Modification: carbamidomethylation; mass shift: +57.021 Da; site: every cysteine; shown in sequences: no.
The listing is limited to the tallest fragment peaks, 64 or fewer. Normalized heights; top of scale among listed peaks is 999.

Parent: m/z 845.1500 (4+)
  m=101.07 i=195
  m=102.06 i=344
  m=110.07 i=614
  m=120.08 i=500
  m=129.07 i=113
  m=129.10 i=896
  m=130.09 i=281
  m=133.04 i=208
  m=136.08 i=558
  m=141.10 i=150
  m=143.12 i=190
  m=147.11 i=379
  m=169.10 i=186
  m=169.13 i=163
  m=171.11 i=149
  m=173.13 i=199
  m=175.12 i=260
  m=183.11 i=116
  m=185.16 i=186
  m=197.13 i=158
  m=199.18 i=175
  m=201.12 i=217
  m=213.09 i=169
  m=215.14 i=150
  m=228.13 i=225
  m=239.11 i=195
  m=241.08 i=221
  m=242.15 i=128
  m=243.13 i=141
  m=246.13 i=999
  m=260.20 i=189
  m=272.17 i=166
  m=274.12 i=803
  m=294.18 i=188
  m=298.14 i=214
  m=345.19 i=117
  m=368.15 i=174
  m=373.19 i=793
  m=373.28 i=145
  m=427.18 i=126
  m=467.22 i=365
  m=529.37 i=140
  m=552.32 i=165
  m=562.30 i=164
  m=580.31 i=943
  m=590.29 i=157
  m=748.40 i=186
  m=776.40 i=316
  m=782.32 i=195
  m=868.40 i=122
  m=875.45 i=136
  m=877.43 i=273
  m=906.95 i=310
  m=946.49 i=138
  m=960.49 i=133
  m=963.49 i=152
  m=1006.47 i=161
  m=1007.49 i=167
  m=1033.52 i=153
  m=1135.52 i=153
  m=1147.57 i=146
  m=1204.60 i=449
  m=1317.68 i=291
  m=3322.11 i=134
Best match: HTEVLPAEEEN[+0.9840]DSLGADGTHGAGAMESAAGVLIK [more likely than not, 80%]; HTEVLPAEEENDSLGADGTHGAGAMESAAGVLIK selected as M+1 [less likely, 5%]
Deamidation and a 13C precursor both add about 1 Da.
Protein: Enhancer of mRNA-decapping protein 4 (EDC4, Q6P2E9)
Residues: 474-507
Species: Homo sapiens
What each peak is, taking the likeliest candidate: 102.06 -> Imm-E | 110.07 -> Imm-H | 129.10 -> y1-H2O | 130.09 -> y1-NH3 | 147.11 -> y1 | 228.13 -> int AGV | 239.11 -> b2 | 242.15 -> int LGA | 260.20 -> y2 | 298.14 -> int PAE | 368.15 -> b3 | 373.28 -> y3 | 427.18 -> int PAEE | 467.22 -> b4 | 529.37 -> y5 | 552.32 -> a5 | 562.30 -> b5-H2O | 580.31 -> b5 | 748.40 -> b7 | 776.40 -> y17-H2O 2+ | 877.43 -> b8 | 906.95 -> y20 2+ | 963.49 -> y21 2+ | 1006.47 -> b9 | 1135.52 -> b10

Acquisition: Species: Homo sapiens. Conditions of this sample: strain: primary human umbilical vein endothelial cells (HUVEC); material: cells; extract: nuclear protein fraction; treatment: untreated control; method: Q Exactive, data-dependent label-free. Peptides were generated by digestion with trypsin. Fragmentation mode: HCD.